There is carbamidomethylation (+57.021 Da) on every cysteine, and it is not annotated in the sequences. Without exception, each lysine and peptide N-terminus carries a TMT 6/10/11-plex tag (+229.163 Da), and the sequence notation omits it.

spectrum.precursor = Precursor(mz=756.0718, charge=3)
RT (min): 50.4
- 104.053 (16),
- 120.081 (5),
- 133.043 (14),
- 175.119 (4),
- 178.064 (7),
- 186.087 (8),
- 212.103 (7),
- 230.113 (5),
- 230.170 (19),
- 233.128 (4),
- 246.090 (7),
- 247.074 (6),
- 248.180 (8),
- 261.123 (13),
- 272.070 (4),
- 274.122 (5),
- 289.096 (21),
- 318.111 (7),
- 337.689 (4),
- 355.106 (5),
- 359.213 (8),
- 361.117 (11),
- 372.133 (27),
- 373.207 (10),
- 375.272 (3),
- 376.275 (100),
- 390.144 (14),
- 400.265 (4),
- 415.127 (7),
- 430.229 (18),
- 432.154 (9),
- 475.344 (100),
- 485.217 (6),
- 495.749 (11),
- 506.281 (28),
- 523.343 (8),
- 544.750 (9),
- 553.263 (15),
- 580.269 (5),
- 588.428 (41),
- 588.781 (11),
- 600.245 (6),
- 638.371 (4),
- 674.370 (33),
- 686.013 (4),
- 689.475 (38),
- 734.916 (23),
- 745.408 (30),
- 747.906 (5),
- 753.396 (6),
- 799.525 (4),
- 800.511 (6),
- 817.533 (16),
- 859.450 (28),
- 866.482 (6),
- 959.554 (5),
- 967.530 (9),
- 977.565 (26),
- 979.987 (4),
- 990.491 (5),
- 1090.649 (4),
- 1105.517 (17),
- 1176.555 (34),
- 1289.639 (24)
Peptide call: EFPAANMDAICQTLVK
Match probability: 0.99
Molecular formula: C94[13C]8H166N22[15N]2O29S2
Theoretical neutral mass: 2265.1903 Da
Precursor error: +1.4 ppm
Cleavages seen: 14 of 15
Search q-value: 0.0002
Neutral mass: 2265.194 Da
Residues the ladder does not order: P3-A4
Explained peaks: 376.275: y1+, 475.344: y2+, 588.428: y3+, 689.475: y4+, 1176.555: b9+, 674.370: b4+, 745.408: b5+, 859.450: b6+, 506.281: b2+, 372.133: int. CQT-H2O, 977.565: y6+, 1289.639: b10+, 289.096: int. CQ, 230.170: tag ion, 1105.517: b8+, 817.533: y5+, 104.053: imm M, 390.144: int. CQT, 133.043: imm C(cam), 361.117: int. NMD, 432.154: int. ANMD, 186.087: int. AN, 359.213: b1+, 246.090: int. NM, 318.111: int. MDA, 212.103: int. QT-H2O, 247.074: int. MD, 600.245: int. PAANMD, 800.511: y5-NH3+, 485.217: int. PAANM, 274.122: int. IC, 990.491: b7+, 959.554: y6-H2O+, 230.113: int. QT, 120.081: imm F, 799.525: y5-H2O+, 1090.649: y7+, 400.265: y5-H2O++

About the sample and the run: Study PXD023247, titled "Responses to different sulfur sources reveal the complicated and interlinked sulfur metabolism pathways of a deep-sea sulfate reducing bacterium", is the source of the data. Organism: Oceanidesulfovibrio marinus. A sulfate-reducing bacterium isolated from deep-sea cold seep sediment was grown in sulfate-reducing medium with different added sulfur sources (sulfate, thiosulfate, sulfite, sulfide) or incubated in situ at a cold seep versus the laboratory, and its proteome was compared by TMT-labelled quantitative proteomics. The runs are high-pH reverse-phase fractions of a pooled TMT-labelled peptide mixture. Experimental condition: run type: fraction series; strain: CS1; material: cells. The sample was digested using trypsin. Instrument: Q Exactive Plus (fragmentation by HCD).